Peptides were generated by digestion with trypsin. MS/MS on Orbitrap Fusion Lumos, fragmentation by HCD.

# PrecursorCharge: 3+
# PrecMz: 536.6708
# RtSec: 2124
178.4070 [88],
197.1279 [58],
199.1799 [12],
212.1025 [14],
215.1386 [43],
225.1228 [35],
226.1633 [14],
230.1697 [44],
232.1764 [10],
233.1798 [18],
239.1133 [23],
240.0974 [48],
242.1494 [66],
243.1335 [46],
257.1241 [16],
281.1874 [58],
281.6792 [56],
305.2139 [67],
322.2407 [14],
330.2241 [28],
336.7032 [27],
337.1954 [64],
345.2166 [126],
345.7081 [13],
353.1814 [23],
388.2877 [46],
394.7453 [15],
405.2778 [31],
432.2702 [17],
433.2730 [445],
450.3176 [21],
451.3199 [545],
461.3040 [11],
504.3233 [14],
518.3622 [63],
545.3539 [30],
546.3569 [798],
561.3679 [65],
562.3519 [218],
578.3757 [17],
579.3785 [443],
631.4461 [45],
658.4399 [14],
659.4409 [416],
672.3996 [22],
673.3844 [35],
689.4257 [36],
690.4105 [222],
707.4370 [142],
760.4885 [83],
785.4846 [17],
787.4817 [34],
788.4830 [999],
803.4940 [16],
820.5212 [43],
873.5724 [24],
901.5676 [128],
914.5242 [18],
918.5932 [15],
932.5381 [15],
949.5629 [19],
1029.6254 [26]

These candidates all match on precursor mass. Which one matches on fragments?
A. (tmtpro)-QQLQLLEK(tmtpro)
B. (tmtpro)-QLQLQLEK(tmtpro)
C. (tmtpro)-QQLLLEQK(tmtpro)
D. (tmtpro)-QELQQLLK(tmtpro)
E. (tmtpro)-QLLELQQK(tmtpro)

E

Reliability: 0.99
Labelled peaks:
215.1386,internal LE-CO
225.1228,internal LE-H2O
226.1633,y1 2+
242.1494,internal LQ
243.1335,internal LE
257.1241,internal QQ
281.6792,y2-NH3 2+
305.2139,cleaved tag
345.7081,y3-NH3 2+
405.2778,a1
433.2730,b1
451.3199,y1
518.3622,a2
546.3569,b2
561.3679,y2-H2O
562.3519,y2-NH3
579.3785,y2
631.4461,a3
659.4409,b3
689.4257,y3-H2O
690.4105,y3-NH3
707.4370,y3
760.4885,a4
788.4830,b4
803.4940,y4-NH3
820.5212,y4
873.5724,a5
901.5676,b5
932.5381,y5-NH3
949.5629,y5
1029.6254,b6